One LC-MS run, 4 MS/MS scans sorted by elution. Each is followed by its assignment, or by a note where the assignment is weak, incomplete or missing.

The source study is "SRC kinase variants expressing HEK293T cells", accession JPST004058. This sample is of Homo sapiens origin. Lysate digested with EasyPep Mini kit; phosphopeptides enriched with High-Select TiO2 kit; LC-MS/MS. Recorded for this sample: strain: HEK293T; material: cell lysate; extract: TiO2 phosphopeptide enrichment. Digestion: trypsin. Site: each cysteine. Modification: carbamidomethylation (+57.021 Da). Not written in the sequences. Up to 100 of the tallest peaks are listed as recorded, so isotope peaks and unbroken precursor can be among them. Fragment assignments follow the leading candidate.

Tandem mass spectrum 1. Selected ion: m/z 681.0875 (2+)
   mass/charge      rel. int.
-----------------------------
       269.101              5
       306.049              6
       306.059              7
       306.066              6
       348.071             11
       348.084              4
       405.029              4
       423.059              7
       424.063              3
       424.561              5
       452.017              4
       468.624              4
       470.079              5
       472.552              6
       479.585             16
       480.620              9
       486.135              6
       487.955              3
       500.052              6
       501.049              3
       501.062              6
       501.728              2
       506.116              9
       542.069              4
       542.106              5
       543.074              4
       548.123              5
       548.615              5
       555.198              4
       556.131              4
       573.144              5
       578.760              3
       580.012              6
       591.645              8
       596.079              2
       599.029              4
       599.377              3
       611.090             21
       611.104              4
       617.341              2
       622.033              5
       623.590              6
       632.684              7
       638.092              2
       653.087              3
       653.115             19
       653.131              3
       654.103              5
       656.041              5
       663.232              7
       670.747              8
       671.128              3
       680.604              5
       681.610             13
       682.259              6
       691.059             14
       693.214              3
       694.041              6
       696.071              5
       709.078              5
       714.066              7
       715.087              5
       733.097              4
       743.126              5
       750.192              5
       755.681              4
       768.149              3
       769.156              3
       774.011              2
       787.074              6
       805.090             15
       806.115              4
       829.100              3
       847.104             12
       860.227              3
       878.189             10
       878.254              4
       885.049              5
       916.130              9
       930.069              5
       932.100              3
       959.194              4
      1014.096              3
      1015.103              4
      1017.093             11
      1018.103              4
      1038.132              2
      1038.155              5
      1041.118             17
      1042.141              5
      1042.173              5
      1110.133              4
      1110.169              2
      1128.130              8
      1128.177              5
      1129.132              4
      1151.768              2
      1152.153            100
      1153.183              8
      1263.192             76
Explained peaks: none made
Candidate: no reliable match

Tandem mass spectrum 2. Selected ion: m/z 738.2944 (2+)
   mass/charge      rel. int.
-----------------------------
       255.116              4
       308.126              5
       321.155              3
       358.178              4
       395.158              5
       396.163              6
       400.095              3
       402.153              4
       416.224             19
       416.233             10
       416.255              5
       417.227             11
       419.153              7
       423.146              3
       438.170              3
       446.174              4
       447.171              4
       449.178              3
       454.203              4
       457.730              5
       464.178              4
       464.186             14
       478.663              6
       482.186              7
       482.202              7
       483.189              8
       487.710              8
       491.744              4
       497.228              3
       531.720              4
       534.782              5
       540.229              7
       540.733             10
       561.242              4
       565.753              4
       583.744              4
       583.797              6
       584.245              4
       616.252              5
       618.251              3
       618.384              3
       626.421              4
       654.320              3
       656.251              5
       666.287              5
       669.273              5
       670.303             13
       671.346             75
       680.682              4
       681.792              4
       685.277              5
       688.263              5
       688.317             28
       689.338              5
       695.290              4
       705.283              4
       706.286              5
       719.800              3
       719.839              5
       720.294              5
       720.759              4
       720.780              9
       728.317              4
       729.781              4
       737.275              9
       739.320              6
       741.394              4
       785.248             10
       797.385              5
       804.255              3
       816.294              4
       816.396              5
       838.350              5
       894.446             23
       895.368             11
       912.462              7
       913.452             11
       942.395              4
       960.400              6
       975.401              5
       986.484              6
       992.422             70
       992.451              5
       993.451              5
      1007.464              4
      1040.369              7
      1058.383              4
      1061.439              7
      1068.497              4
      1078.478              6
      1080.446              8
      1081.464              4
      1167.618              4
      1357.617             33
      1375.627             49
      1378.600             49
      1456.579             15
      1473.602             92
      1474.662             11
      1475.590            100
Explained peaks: none made
Candidate: unknown

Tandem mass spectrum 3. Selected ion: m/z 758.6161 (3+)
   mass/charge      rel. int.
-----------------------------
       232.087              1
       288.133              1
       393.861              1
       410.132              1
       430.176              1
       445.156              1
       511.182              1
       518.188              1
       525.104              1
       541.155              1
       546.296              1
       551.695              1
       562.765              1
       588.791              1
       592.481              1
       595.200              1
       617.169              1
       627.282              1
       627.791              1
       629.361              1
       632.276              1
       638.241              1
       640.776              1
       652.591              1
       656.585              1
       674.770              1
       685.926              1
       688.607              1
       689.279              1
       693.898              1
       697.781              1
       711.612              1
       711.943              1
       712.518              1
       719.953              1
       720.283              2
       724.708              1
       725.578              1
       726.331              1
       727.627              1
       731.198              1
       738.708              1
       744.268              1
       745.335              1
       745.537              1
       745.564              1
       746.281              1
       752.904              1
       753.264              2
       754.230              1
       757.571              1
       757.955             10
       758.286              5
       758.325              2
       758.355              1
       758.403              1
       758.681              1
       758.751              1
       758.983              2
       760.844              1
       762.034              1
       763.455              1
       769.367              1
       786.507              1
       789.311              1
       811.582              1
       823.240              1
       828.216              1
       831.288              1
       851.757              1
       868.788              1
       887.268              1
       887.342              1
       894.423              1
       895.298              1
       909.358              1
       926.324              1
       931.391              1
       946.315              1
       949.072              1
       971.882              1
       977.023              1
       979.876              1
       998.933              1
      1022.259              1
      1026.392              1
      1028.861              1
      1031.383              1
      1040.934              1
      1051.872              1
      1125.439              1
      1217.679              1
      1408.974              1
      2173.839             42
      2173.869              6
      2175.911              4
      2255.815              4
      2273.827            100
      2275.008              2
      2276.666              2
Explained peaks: none made
Candidate: unknown

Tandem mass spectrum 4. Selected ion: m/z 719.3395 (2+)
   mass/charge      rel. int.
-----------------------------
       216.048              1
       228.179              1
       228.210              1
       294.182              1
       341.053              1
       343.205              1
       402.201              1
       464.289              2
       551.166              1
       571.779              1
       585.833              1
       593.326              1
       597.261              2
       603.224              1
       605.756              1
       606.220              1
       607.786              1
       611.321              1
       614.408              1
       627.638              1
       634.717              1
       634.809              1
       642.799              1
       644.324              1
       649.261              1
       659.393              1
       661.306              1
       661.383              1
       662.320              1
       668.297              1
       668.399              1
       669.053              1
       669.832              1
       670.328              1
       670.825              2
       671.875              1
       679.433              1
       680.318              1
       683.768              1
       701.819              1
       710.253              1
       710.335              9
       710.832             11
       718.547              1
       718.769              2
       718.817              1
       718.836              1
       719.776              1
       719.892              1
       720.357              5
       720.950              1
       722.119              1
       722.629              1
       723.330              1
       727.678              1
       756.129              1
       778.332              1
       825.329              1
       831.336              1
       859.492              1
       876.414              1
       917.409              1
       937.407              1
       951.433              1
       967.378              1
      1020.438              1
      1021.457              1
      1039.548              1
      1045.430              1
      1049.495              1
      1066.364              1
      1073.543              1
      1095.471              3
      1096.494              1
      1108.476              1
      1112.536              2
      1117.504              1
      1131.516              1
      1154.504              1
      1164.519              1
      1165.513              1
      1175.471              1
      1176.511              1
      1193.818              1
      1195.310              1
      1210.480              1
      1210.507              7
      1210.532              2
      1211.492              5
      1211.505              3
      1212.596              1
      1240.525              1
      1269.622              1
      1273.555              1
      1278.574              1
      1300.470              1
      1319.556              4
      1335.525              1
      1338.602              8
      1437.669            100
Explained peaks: none made
Candidate: none found